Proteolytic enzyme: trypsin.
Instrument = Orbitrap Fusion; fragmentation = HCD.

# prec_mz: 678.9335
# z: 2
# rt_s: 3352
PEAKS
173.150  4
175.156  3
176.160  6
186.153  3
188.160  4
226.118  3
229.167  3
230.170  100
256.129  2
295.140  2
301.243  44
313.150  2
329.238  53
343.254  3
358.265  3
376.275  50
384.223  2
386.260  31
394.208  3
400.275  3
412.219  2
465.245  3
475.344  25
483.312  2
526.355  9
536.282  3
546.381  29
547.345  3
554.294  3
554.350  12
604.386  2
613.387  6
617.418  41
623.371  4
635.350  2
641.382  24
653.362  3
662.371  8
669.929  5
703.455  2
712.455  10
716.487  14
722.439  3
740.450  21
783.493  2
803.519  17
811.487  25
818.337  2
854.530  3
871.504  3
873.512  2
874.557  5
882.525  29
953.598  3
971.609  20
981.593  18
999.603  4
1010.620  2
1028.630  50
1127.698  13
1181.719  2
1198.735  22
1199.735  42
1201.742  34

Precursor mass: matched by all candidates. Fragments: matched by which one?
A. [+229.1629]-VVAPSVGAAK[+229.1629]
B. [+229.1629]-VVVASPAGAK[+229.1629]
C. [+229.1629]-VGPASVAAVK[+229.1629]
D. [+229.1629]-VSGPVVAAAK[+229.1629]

Select C ([+229.1629]-VGPASVAAVK[+229.1629]).

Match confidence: 0.99
Peaks accounted for: 226.12 -> int(GPA); 230.17 -> tag ion; 256.13 -> int(PAS); 301.24 -> a1; 313.15 -> int(GPAS); 329.24 -> b1; 358.27 -> a2; 376.28 -> y1; 386.26 -> b2; 475.34 -> y2; 483.31 -> b3; 526.36 -> a4; 546.38 -> y3; 554.35 -> b4; 613.39 -> a5; 617.42 -> y4; 623.37 -> b5-H2O; 641.38 -> b5; 669.93 -> p-H2O++; 712.46 -> a6; 716.49 -> y5; 722.44 -> b6-H2O; 740.45 -> b6; 783.49 -> a7; 803.52 -> y6; 811.49 -> b7; 854.53 -> a8; 874.56 -> y7; 882.53 -> b8; 953.60 -> y8-H2O; 971.61 -> y8; 981.59 -> b9; 1010.62 -> y9-H2O; 1028.63 -> y9